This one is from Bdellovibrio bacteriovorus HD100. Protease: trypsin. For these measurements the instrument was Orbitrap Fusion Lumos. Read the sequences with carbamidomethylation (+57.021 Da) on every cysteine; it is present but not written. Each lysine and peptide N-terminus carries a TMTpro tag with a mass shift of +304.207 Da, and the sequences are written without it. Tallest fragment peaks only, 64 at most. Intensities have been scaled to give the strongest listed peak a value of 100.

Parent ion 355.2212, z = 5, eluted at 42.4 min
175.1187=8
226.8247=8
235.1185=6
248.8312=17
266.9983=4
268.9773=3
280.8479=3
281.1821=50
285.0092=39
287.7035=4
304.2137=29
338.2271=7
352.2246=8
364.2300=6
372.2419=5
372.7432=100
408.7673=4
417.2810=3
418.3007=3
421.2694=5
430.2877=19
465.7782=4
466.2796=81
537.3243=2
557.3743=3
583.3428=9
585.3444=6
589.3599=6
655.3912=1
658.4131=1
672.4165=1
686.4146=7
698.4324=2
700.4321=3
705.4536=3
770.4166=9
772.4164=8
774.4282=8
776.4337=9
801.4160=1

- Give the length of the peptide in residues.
  9 amino acid residues.

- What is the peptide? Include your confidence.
  LRELDPHKR
Est. probability: 0.99

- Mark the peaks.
  y1: 175.1187
y2++: 304.2137
y3++: 372.7432
y3+++: 248.8312
y4++: 421.2694
y4+++: 281.1821
b1: 418.3007
b2++: 287.7035
b3++: 352.2246
b4++: 408.7673
b5++: 466.2796
y3-NH3++: 364.2300
b2-NH3: 557.3743
b3-NH3: 686.4146
internal PH: 235.1185